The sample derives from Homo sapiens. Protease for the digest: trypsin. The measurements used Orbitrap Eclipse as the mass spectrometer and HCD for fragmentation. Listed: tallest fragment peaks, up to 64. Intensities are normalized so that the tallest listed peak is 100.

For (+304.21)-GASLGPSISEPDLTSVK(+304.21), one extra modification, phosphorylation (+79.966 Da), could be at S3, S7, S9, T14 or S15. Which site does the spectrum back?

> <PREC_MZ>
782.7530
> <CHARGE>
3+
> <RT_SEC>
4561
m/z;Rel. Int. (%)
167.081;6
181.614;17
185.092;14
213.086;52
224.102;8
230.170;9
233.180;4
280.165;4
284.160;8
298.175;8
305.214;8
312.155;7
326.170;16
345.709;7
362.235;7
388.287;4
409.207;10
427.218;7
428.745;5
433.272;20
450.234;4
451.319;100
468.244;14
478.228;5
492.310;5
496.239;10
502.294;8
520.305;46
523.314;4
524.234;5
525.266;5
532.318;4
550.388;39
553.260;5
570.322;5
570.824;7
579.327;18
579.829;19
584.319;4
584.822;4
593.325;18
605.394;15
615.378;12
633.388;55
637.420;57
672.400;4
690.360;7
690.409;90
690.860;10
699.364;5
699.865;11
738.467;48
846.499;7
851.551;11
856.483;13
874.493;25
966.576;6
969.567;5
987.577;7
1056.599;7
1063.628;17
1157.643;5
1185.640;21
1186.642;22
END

ion(s): b7 at 874.493 and b8 at 987.577 | fits: S9 | does not fit: S7. Looking at y4 at 738.467, y5 at 851.551 and y7 at 1063.628, the match is with S9, not with T14. Agreement with b3 at 520.305, b4 at 633.388 and b5 at 690.409 is found for S9 but not for S3. S9 carries the modification: (+304.21)-GASLGPSIS(+79.97)EPDLTSVK(+304.21).

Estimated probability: 0.95
Fragment matches: {"y1": 451.319, "y2": 550.388, "y3": 637.420, "y4": 738.467, "y5": 851.551, "y6": 966.576, "y7": 1063.628, "y7^2": 532.318, "b1": 362.235, "b2": 433.272, "b3": 520.305, "b4": 633.388, "b5": 690.409, "b7": 874.493, "b8": 987.577, "y7-H2O^2": 523.314, "b3-H2O": 502.294, "b4-H2O": 615.378, "b5-H2O": 672.400, "b7-H2O": 856.483, "b8-H2O": 969.567, "b9-H3PO4": 1056.599, "b10-H3PO4": 1185.640, "a3": 492.310, "a4": 605.394, "a7": 846.499, "internal PS-H2O": 167.081, "internal PS": 185.092, "internal PD": 213.086, "internal PSI-H2O": 280.165, "internal PSI": 298.175, "internal PDL": 326.170, "internal PDLT": 427.218, "tag ion": 305.214, "b10-H3PO4 iso1": 1186.642}